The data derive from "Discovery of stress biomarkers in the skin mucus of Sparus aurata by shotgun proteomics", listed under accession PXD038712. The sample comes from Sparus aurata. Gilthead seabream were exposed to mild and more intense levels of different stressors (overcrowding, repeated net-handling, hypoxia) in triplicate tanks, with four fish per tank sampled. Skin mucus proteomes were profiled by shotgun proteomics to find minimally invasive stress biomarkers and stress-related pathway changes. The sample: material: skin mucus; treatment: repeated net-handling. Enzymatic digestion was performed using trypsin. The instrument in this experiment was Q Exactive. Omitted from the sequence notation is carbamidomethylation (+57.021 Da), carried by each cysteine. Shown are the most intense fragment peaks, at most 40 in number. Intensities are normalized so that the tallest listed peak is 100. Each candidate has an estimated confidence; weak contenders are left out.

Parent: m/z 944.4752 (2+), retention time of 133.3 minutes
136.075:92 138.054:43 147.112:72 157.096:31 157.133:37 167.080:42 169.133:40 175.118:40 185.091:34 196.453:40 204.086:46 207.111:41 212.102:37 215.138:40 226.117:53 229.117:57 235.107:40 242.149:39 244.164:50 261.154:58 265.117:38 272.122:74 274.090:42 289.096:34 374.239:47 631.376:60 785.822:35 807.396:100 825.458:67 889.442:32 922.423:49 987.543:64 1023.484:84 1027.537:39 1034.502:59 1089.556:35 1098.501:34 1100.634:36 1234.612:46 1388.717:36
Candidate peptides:
- GDVVECQIDQLGSIINK - firm, 98%
Chemical formula: C79H134N22O29S; Calculated monoisotopic mass: 1886.9408 Da; Mass error: -2.6 ppm; Share of listed intensity explained: 23%; Bond coverage: 8 of 16; Protein match: Fumarylacetoacetate hydrolase domain containing 2A (FAHD2A, A0A671U587); Position in protein: 322-338; Species: Sparus aurata; Observed mass: 1886.936 Da
Marked peaks: y1 at 147.112, y2 at 261.154, b3 at 272.122, y3 at 374.239, y6 at 631.376, y9 at 987.543, y10 at 1100.634, y12 at 1388.717